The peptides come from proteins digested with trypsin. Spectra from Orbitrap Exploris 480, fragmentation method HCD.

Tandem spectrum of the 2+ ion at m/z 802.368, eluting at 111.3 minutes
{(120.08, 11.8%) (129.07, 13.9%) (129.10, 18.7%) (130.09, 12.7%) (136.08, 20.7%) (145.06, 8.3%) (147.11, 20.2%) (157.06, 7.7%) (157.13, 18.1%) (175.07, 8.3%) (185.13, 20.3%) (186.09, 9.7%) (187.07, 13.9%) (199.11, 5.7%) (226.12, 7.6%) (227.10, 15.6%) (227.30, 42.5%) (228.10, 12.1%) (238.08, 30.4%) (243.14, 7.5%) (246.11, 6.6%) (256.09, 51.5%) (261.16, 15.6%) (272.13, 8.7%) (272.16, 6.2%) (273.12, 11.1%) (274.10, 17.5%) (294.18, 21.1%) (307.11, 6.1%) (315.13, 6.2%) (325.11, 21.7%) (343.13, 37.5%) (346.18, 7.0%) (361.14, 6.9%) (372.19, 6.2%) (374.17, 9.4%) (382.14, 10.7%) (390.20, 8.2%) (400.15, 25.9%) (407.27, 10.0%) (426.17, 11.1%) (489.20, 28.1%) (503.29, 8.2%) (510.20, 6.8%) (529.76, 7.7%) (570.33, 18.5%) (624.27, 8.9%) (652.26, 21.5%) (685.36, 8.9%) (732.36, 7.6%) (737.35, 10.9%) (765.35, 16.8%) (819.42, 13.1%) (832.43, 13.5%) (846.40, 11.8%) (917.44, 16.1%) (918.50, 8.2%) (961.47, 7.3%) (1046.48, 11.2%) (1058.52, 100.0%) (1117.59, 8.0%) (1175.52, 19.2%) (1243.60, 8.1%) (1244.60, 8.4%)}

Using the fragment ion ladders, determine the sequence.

Precursor neutral mass is 1602.721 Da (m/z 802.368, charge state 2+).

y ions read from the C-terminal end; the starting point is water plus a proton (19.018):
y1 147.11: +128.09 = K
y2 294.18: +147.07 = F
y3 407.27: +113.09 = L/I
y4 570.33: +163.06 = Y
y5 685.36: +115.03 = D
y6 832.43: +147.07 = F
y7 961.47: +129.04 = E
y8 1058.52: +97.05 = P
y10 1243.60: +185.08 = a gap, perhaps A + N, or G + Q
Subtract the last y ion from the whole peptide (MH+): 360.13 = residues not identified by this step

Start at 1.007 (a proton) and follow the b series from the N-terminus:
b ion 187.07: +186.06 = a gap, perhaps W, or A + D, or E + G
b ion 274.10: +87.03 = S
b ion 361.14: +87.04 = S

Putting the steps together: [186.06 Da]SS[185.08 Da]PEFDYLFK. This is not a full sequence. L stands for leucine or isoleucine, which have the same mass.

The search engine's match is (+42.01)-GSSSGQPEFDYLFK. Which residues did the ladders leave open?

Gap 186.06 -> (+42.01)-GS (186.064)
Gap 185.08 -> GQ (185.080)
The peptide's calculated mass is 1602.720 Da.

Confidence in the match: 99%
Peaks accounted for:
147.11 y(1)
294.18 y(2)
407.27 y(3)
570.33 y(4)
685.36 y(5)
832.43 y(6)
961.47 y(7)
1058.52 y(8)
529.76 y(8) 2+
1243.60 y(10)
187.07 b(2)
274.10 b(3)
361.14 b(4)
129.10 y(1)-H2O
130.09 y(1)-NH3
256.09 b(3)-H2O
343.13 b(4)-H2O
400.15 b(5)-H2O
246.11 a(3)
145.06 internal SG
157.06 internal SS-H2O
175.07 internal SS
186.09 internal GQ
199.11 internal PE-CO
226.12 internal QP
227.10 internal PE
273.12 internal SGQ
374.17 internal PEF
426.17 internal FDY
489.20 internal PEFD
652.26 internal PEFDY
765.35 internal PEFDYL
120.08 F immonium
136.08 Y immonium
1244.60 y(10) isotope